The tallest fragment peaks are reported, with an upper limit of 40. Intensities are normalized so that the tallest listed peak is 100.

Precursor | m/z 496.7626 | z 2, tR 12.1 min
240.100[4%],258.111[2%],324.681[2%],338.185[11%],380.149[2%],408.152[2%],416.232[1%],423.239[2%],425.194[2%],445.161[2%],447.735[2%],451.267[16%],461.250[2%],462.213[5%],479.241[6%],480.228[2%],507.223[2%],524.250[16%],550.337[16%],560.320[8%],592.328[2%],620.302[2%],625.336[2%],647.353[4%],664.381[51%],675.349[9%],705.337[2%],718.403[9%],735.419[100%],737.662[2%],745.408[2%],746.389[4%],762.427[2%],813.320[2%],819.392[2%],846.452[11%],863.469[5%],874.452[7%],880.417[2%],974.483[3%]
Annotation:
240.100 → b2-H2O
258.111 → b2
338.185 → y2
451.267 → y3
524.250 → b5-H2O
550.337 → y4
647.353 → y5-NH3
664.381 → y5
735.419 → y6
846.452 → y7-NH3
863.469 → y7
Rank 1: EQANVLYR
Certainty: 0.99
Mass error: +2.0 ppm
Share of listed intensity explained: 72%
Cleavages seen: 6 of 7
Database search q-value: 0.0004
Residues whose order the peaks leave open: Y7-R8

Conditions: Sample species: Phytophthora nicotianae. The peptides result from digestion with trypsin. Instrument = timsTOF Pro.